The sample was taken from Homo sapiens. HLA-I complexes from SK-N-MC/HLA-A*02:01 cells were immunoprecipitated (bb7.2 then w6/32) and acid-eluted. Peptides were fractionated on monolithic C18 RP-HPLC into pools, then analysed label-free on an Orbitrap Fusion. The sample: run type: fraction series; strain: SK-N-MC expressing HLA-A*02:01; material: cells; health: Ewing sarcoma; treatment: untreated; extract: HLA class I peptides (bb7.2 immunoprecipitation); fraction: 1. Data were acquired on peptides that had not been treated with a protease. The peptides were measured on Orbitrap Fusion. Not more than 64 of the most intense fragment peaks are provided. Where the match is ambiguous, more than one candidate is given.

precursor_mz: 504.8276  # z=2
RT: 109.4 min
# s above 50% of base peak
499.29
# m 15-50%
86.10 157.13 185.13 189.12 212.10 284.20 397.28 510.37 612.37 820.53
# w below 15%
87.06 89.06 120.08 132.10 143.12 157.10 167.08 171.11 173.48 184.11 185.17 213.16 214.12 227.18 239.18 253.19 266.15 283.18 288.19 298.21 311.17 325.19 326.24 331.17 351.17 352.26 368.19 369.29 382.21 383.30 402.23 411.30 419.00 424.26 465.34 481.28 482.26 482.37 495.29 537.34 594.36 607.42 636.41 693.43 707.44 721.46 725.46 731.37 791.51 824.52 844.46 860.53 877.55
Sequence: ALVLLPNVGL [99%]
PTMs: none; Formula: C48H85N11O12; Theoretical neutral mass: 1007.6379 Da; Cleavages seen: 8 of 9; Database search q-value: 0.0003; From protein: Polypeptide N-acetylgalactosaminyltransferase 10 (GALNT10, Q86SR1); Taxon: Homo sapiens
Fragment matches:
y1 +L 132.10
y2 +G 189.12
y3 +V 288.19
y4 +N 402.23
y5 +P 499.29
y6 +L 612.37
y7 +L 725.46
y8 +V 824.52
b2 +AL 185.13
b3 +V 284.20
b4 +L 397.28
b5 +L 510.37
b6 +P 607.42
b7 +N 721.46
b8 +V 820.53
b9 +G 877.55
y2-H2O 171.11
y5-NH3 482.26
b9-NH3 860.53
a2 157.13
a4 369.29
a5 482.37
int(VG) 157.10
int(PN-CO) 184.11
int(LV-CO) 185.17
int(PN) 212.10
int(LV) 213.16
int(NV) 214.12
int(LL) 227.18
int(PNV) 311.17
int(LPN) 325.19
int(LVL) 326.24
int(PNVG) 368.19
int(LPNV) 424.26
imm. L/I 86.10
imm. N 87.06